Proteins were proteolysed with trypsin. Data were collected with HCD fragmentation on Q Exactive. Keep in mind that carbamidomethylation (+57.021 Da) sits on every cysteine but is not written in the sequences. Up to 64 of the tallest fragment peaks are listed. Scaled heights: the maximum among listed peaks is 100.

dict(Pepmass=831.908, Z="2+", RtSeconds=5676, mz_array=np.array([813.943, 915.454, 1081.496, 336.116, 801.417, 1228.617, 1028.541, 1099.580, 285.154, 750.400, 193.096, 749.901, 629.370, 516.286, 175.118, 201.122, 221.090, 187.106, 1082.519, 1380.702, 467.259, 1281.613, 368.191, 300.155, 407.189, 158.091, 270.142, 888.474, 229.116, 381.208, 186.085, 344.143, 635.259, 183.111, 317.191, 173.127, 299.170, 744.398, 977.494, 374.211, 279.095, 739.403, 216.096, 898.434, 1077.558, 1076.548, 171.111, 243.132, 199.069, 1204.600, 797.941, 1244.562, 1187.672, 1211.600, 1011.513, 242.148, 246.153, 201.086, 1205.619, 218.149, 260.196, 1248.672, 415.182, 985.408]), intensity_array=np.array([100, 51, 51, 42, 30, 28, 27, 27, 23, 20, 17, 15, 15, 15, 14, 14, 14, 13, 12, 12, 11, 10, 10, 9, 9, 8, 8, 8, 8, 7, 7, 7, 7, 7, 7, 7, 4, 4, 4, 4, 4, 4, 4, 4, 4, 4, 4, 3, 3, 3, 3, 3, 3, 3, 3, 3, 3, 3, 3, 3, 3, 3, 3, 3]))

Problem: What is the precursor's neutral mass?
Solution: That works out to 1661.801 Da: (m/z − 1.00728) × 2.

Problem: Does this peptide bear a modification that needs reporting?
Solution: No reportable modification.

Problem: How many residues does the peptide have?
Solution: Residues: 16.

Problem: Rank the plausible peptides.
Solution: GYDVEALNGDIAQAAR (0.99)

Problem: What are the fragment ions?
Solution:
y1-NH3: 158.091
y1: 175.118
a2: 193.096
int EA: 201.086
int VE-CO: 201.122
b2: 221.090
int VE: 229.116
y2: 246.153
int YD: 279.095
int LNG: 285.154
int ALN: 299.170
int VEA: 300.155
y3: 317.191
b3: 336.116
int DVE: 344.143
int DVEA: 415.182
y5: 516.286
y6: 629.370
b6: 635.259
y7: 744.398
y8: 801.417
y9-NH3: 898.434
y9: 915.454
y10-NH3: 1011.513
y10: 1028.541
y11: 1099.580
y12-NH3: 1211.600
y12: 1228.617

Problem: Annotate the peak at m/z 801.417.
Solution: Peak at m/z 801.417, assigned y8: the last 8 residues (GDIAQAAR), charge 1+.

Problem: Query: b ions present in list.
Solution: b2, b3 and b6.